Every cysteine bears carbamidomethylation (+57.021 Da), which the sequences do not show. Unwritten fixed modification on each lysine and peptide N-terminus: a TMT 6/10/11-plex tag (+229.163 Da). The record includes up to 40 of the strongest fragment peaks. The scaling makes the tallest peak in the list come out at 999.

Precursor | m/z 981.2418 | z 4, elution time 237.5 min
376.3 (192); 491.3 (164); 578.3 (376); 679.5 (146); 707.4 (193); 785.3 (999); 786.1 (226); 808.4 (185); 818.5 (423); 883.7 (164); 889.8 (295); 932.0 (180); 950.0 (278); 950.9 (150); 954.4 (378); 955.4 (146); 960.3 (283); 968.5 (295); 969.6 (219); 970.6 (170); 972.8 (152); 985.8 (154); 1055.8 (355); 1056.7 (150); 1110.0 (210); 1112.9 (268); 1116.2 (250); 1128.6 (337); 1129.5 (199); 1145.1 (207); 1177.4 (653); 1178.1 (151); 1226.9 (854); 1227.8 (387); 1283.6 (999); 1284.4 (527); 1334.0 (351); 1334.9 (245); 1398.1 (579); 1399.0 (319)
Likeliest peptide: FYAPELLYYAEKYNEVLTQCCTESDK
Assignment confidence: 99%
Mods: only the fixed ones; Error: -2.0 ppm; Matched intensity: 50%; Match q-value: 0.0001; Source protein: Albumin (Alb, P02770); Specificity: one end was not made by the enzyme; Residues whose order the peaks leave open: F1-Y13
Labelled peaks: {"376.3": "y1", "491.3": "y2", "578.3": "y3", "707.4": "y4", "808.4": "y5", "968.5": "y6", "1128.6": "y7", "679.5": "y9^2+", "1055.8": "b13^2+", "1112.9": "b14^2+", "1177.4": "b15^2+", "1226.9": "b16^2+", "1283.6": "b17^2+", "1334.0": "b18^2+", "1398.1": "b19^2+", "969.6": "y6 isotope", "1129.5": "y7 isotope"}

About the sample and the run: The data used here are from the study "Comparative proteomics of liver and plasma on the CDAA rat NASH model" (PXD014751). The material is from Rattus norvegicus. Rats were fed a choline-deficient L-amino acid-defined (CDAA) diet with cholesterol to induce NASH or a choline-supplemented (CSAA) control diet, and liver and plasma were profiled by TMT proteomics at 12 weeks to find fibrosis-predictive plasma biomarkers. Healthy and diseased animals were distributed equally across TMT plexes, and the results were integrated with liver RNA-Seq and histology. Recorded for this sample: strain: Han Wistar (RjHan:WI); time: 12 weeks on diet; diet: CDAA and CSAA animals mixed in one TMT plex. Digestion protease: trypsin. Acquired on Orbitrap Fusion Lumos with CID. Fragment m/z values are accurate only to about 0.5.